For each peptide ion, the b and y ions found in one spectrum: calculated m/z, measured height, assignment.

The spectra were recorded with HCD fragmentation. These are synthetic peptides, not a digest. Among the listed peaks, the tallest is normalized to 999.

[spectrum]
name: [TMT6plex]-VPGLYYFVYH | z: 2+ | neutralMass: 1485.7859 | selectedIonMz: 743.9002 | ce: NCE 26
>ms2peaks
319.140 -- 999 "y2";
156.077 -- 949 "y1";
329.239 -- 589 "b1";
1168.660 -- 569 "b8";
1331.724 -- 440 "b9";
922.524 -- 340 "b6";
1069.592 -- 340 "b7";
759.460 -- 180 "b5";
418.208 -- 150 "y3";
565.277 -- 130 "y4"

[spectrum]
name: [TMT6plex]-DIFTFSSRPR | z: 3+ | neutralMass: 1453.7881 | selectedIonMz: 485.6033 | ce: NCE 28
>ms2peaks
605.350 -- 999 "b3";
706.397 -- 829 "b4";
555.806 -- 789 "y9++";
458.281 -- 749 "b2";
592.319 -- 430 "b8++";
602.337 -- 410 "y5";
272.172 -- 360 "y2";
345.197 -- 340 "b1";
640.845 -- 320 "b9++";
175.119 -- 240 "y1";
499.264 -- 240 "y8++";
375.206 -- 170 "y6++";
425.730 -- 160 "y7++";
515.305 -- 160 "y4";
749.405 -- 130 "y6";
853.466 -- 120 "b5";
258.156 -- 100 "y4++"

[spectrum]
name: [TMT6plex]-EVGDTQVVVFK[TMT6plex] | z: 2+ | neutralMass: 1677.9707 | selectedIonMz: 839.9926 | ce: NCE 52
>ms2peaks
359.213 -- 999 "b1";
630.330 -- 619 "b4";
458.281 -- 220 "b2";
376.276 -- 160 "y1";
859.436 -- 140 "b6";
515.303 -- 130 "b3";
731.377 -- 120 "b5";
523.344 -- 100 "y2";
622.413 -- 30 "y3";
958.504 -- 20 "b7";
721.481 -- 10 "y4"

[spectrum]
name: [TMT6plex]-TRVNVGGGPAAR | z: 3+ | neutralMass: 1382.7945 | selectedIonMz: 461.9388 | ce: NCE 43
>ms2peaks
175.119 -- 999 "y1";
485.785 -- 879 "b8++";
585.310 -- 699 "y7";
457.274 -- 330 "b7++";
970.563 -- 270 "b8";
684.379 -- 230 "y8";
528.289 -- 220 "y6";
244.163 -- 180 "b2++";
414.246 -- 170 "y4";
798.422 -- 170 "y9";
317.193 -- 140 "y3";
534.312 -- 140 "b9++";
331.218 -- 130 "b1";
207.627 -- 120 "y4++";
897.490 -- 110 "y10";
350.719 -- 100 "b4++";
246.156 -- 80 "y2";
428.764 -- 70 "b6++";
569.830 -- 40 "b10++";
700.430 -- 40 "b4";
913.542 -- 40 "b7";
487.319 -- 30 "b2";
400.253 -- 20 "b5++";
527.299 -- 20 "y11++";
856.520 -- 20 "b6";
236.137 -- 10 "y5++";
293.697 -- 10 "b3++"

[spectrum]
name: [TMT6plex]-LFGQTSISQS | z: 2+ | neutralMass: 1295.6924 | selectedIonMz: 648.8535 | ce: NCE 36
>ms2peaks
863.482 -- 999 "b6";
675.403 -- 579 "b4";
776.450 -- 470 "b5";
343.254 -- 300 "b1";
547.344 -- 260 "b3";
490.323 -- 240 "b2";
976.567 -- 220 "b7";
234.108 -- 170 "y2";
321.140 -- 110 "y3";
1063.599 -- 80 "b8";
106.050 -- 70 "y1"

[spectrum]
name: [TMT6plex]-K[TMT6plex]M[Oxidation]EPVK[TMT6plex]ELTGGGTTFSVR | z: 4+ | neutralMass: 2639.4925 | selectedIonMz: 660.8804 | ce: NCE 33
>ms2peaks
889.504 -- 999 "y15++";
175.119 -- 927 "y1";
432.257 -- 662 "b3++";
881.448 -- 554 "y9";
644.379 -- 493 "b12+++";
515.981 -- 325 "b7+++";
553.675 -- 313 "b8+++";
711.745 -- 289 "b14+++";
982.495 -- 289 "y10";
294.218 -- 253 "b1++";
587.358 -- 253 "b9+++";
789.778 -- 241 "b16+++";
791.444 -- 241 "y13++";
678.062 -- 180 "b13+++";
609.336 -- 169 "y5";
822.801 -- 169 "b17+++";
625.372 -- 156 "b11+++";
824.426 -- 156 "y8";
1095.579 -- 144 "y11";
508.288 -- 120 "y4";
367.735 -- 96 "b2++";
954.025 -- 96 "y16++";
1067.113 -- 72 "b14++";
274.187 -- 60 "y2";
361.219 -- 60 "y3";
472.967 -- 60 "b6+++";
480.783 -- 60 "b4++";
530.317 -- 60 "b5++"

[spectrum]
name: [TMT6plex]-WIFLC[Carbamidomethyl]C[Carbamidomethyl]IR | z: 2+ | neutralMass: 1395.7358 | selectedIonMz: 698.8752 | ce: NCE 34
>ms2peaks
416.250 -- 999 "b1";
981.501 -- 709 "y7";
175.119 -- 609 "y1";
868.417 -- 609 "y6";
529.334 -- 549 "b2";
676.402 -- 539 "b3";
789.486 -- 420 "b4";
721.348 -- 220 "y5";
949.517 -- 190 "b5";
1109.547 -- 180 "b6";
608.264 -- 160 "y4";
288.203 -- 100 "y2";
1222.631 -- 100 "b7";
448.234 -- 80 "y3"

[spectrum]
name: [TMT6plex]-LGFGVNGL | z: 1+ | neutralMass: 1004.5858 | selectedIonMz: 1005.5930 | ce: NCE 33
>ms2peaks
604.366 -- 999 "b4";
343.254 -- 729 "b1";
703.434 -- 669 "b5";
547.344 -- 639 "b3";
817.477 -- 619 "b6";
400.276 -- 420 "b2";
874.498 -- 240 "b7";
303.166 -- 90 "y3";
663.346 -- 50 "y7"

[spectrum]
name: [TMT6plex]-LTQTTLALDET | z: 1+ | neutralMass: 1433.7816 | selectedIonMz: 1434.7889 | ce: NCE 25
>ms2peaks
958.577 -- 999 "b7";
887.540 -- 809 "b6";
1071.661 -- 769 "b8";
1186.688 -- 759 "b9";
1315.731 -- 549 "b10";
774.456 -- 400 "b5";
673.408 -- 260 "b4";
572.361 -- 200 "b3";
343.254 -- 110 "b1";
444.302 -- 100 "b2";
1092.542 -- 30 "y10";
991.494 -- 10 "y9"

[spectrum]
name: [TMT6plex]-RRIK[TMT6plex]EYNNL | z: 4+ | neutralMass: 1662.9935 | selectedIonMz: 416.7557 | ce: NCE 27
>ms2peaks
511.640 -- 999 "b8+++";
473.626 -- 310 "b7+++";
381.257 -- 80 "b5+++";
132.102 -- 70 "y1";
435.612 -- 20 "b6+++";
246.145 -- 10 "y2";
338.243 -- 10 "b4+++"

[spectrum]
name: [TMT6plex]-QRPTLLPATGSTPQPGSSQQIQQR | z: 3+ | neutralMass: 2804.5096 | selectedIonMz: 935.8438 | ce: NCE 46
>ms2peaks
1128.576 -- 999 "y10";
175.119 -- 739 "y1";
469.803 -- 599 "b6++";
518.329 -- 529 "b7++";
358.229 -- 519 "b1";
938.598 -- 480 "b6";
553.848 -- 410 "b8++";
514.330 -- 400 "b2";
825.514 -- 400 "b5";
1031.523 -- 350 "y9";
431.236 -- 290 "y3";
413.261 -- 280 "b5++";
544.320 -- 280 "y4";
303.178 -- 230 "y2";
672.379 -- 220 "y5";
1353.687 -- 220 "y12";
356.719 -- 200 "b4++";
632.882 -- 200 "b10++";
887.469 -- 200 "y7";
800.437 -- 160 "y6";
974.501 -- 160 "y8";
712.430 -- 150 "b4";
604.372 -- 140 "b9++";
676.398 -- 110 "b11++";
1106.688 -- 90 "b8";
257.669 -- 50 "b2++";
1207.736 -- 50 "b9";
1264.757 -- 50 "b10";
1351.790 -- 40 "b11"

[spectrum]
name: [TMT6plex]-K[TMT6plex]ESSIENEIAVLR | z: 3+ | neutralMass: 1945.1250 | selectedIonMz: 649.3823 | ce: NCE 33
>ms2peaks
688.377 -- 999 "b8++";
175.119 -- 849 "y1";
566.834 -- 500 "b6++";
445.771 -- 460 "b4++";
358.739 -- 440 "b2++";
780.438 -- 420 "b10++";
623.856 -- 410 "b7++";
571.393 -- 360 "y5";
502.313 -- 310 "b5++";
744.919 -- 300 "b9++";
458.309 -- 240 "y4";
402.255 -- 220 "b3++";
814.478 -- 190 "y7";
943.521 -- 140 "y8";
294.218 -- 130 "b1++";
288.203 -- 100 "y2";
829.972 -- 100 "b11++";
387.271 -- 80 "y3";
700.435 -- 80 "y6";
886.514 -- 70 "b12++";
1056.605 -- 60 "y9";
1230.669 -- 60 "y11";
1143.637 -- 50 "y10";
587.428 -- 30 "b1";
615.838 -- 30 "y11++";
890.535 -- 30 "b4";
680.359 -- 20 "y12++";
716.471 -- 20 "b2";
1003.619 -- 20 "b5";
1132.661 -- 20 "b6";
1359.711 -- 10 "y12";
1375.747 -- 10 "b8"